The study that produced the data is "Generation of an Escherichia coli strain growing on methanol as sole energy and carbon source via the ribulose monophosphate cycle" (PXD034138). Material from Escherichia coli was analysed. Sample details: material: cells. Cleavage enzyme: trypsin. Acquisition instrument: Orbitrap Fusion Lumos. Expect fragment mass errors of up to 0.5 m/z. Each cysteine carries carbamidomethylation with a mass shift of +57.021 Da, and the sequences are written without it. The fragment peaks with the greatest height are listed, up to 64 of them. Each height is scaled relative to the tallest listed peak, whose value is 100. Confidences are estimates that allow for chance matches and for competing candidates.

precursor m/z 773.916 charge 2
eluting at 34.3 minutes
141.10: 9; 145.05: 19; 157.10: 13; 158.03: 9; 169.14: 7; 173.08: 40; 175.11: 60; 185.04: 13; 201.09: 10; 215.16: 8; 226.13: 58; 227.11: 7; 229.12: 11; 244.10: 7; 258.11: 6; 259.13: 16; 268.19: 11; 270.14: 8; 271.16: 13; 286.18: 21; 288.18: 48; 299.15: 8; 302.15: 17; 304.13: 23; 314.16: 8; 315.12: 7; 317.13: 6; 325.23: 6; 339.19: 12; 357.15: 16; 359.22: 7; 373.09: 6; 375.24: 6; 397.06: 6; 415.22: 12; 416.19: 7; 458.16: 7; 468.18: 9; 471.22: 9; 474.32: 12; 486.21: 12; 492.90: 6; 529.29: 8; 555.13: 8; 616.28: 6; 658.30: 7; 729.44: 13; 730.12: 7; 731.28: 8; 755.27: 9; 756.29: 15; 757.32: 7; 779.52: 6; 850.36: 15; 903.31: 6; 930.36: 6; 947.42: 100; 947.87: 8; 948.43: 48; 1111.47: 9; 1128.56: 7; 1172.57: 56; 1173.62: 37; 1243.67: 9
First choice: TAMAPKPATTTTVTR (confident)
Matched intensity: 43% | Bond coverage: 6 of 14 | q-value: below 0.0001 | Organism: Escherichia coli | Observed mass: 1545.817 Da | Stretches of unproven order: T1-A2, A4-K6, T9-T14
Peak labels: a2 at 145.05, y1-H2O at 157.10, b2 at 173.08, y1 at 175.11, y2-H2O at 258.11, y2-NH3 at 259.13, b3-H2O at 286.18, b3 at 304.13, b4-H2O at 357.15, y4-H2O at 458.16, y9^2 at 474.32, y10-H2O^2 at 529.29, y7 at 779.52, y8 at 850.36, y9 at 947.42, y11 or b12 at 1172.57, y12 at 1243.67